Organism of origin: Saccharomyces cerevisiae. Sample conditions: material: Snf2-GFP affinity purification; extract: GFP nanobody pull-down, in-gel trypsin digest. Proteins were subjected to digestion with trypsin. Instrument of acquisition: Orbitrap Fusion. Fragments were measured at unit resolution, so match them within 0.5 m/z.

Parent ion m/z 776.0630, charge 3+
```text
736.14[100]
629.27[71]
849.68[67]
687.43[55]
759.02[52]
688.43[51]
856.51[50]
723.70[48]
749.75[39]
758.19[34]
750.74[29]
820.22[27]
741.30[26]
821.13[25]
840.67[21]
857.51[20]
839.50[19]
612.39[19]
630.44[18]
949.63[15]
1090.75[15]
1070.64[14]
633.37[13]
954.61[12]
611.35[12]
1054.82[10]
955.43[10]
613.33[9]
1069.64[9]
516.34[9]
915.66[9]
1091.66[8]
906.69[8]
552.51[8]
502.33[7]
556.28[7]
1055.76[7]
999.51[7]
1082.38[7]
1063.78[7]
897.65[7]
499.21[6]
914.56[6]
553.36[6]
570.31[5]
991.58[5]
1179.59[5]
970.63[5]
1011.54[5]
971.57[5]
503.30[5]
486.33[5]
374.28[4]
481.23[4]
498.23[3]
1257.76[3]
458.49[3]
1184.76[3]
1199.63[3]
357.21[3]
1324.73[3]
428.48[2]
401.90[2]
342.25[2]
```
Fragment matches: y13++ (736.14); y11++ or b6 (629.27); y15++ (849.68); y6 (687.43); b8 (856.51); b8 13C (857.51); b8-NH3 (839.50); b6-NH3 or y5-H2O (612.39); y5 (630.44); b20++ (1090.75); b10 (1070.64); b6-H2O (611.35); y19-H2O++ (1054.82); b5 (516.34); y4 (502.33); y19++ (1063.78); b5-NH3 (499.21); y8 (914.56); y9-NH3 (1011.54); b9 (971.57); y3 (374.28); b5-H2O (498.23); b11 (1184.76); y3-NH3 (357.21)
Putative IDs:
#1 SLNSNININ(deam)VNNNNIGQQQVK: uncertain, 40%
#2 SLNSNIN(deam)INVNNNNIGQQQVK: outside chance, 25%
#3 SLNSNININVN(deam)NNNIGQQQVK: outside chance, 15%
#4 SLNSNININVNNN(deam)NIGQQQVK: outside chance, 5%
Protein match: SWI/SNF chromatin-remodeling complex subunit SWI1 (SWI1, P09547) | Location: 573-593 | Species: Saccharomyces cerevisiae